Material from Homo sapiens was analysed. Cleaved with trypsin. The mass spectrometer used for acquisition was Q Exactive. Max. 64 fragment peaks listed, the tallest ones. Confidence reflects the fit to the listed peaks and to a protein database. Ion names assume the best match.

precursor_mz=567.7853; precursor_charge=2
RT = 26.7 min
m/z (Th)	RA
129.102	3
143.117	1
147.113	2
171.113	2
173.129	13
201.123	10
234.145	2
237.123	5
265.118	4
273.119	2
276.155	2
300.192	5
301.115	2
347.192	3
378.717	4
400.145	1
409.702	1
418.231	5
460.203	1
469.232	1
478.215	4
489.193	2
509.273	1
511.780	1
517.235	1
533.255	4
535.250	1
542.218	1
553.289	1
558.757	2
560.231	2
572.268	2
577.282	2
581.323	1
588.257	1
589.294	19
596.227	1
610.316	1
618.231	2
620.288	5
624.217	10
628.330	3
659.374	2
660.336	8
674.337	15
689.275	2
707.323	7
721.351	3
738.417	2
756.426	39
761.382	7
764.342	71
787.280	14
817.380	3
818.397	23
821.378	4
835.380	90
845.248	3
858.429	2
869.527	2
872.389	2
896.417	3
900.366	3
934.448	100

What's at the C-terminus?
It is lysine (K).

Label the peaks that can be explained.
y1 147.113
y2 276.155
y3 347.192
y4 418.231
y5 533.255
y6 620.288
y7 707.323
y8 764.342
y9 835.380
y10 934.448
b2 201.123
b3 300.192
y1-H2O 129.102
a2 173.129
internal-VA-CO 143.117
internal-VA 171.113

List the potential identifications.
TVVAGSSDAAQ(+0.98)K (firm, 99%)

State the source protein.
Putative hydrolase DDAH2 (DDAH2, O95865), residues 183 to 194.